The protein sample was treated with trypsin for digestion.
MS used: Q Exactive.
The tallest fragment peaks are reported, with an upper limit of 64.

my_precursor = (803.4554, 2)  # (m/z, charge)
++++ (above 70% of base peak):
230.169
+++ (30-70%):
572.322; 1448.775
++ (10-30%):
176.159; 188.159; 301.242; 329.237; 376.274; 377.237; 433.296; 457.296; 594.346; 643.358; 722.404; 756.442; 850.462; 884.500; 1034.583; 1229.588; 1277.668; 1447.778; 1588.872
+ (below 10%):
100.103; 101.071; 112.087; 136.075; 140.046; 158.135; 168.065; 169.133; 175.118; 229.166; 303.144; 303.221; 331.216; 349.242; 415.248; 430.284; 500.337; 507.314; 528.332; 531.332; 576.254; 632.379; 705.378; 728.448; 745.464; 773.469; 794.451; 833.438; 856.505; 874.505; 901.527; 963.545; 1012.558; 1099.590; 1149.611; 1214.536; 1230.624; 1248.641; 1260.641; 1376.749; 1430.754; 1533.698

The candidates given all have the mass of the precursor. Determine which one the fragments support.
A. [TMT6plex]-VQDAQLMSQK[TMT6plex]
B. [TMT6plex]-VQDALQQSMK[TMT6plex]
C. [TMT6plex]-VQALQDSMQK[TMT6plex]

The answer is B.

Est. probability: 99%
Annotated peaks: 101.071 [imm(Q)] | 230.169 [whole tag] | 301.242 [a1] | 329.237 [b1] | 376.274 [y1] | 457.296 [b2] | 507.314 [y2] | 572.322 [b3] | 594.346 [y3] | 643.358 [b4] | 705.378 [y4-NH3] | 722.404 [y4] | 728.448 [a5] | 756.442 [b5] | 794.451 [p-H2O 2+] | 833.438 [y5-NH3] | 850.462 [y5] | 856.505 [a6] | 884.500 [b6] | 963.545 [y6] | 1012.558 [b7] | 1034.583 [y7] | 1099.590 [b8] | 1149.611 [y8] | 1230.624 [b9] | 1260.641 [y9-NH3] | 1277.668 [y9]